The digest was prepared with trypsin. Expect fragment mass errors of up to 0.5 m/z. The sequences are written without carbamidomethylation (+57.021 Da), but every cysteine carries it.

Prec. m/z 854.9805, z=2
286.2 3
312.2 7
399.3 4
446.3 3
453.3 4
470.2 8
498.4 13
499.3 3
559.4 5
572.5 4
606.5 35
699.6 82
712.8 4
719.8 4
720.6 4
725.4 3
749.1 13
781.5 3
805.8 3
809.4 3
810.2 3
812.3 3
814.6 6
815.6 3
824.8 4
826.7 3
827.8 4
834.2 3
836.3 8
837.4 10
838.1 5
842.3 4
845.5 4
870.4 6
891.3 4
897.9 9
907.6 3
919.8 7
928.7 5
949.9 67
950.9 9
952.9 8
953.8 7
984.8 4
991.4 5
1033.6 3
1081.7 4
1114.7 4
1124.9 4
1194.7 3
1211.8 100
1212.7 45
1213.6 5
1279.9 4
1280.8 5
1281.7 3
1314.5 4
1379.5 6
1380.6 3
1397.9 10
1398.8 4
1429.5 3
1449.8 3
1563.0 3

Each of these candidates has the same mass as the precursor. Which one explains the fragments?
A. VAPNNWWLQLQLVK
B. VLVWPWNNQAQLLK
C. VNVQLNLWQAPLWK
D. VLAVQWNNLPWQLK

(B)

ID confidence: 99%
Peak annotations:
572.5: y5+
814.6: y7+
928.7: y8+
1114.7: y9+
1211.8: y10+
606.5: y10++
1397.9: y11+
699.6: y11++
749.1: y12++
312.2: b3+
498.4: b4+
781.5: b6+
1449.8: b12+
1563.0: b13+
1194.7: y10-NH3+
499.3: b4+ M+1
815.6: y7+ M+1
1212.7: y10+ M+1
1398.8: y11+ M+1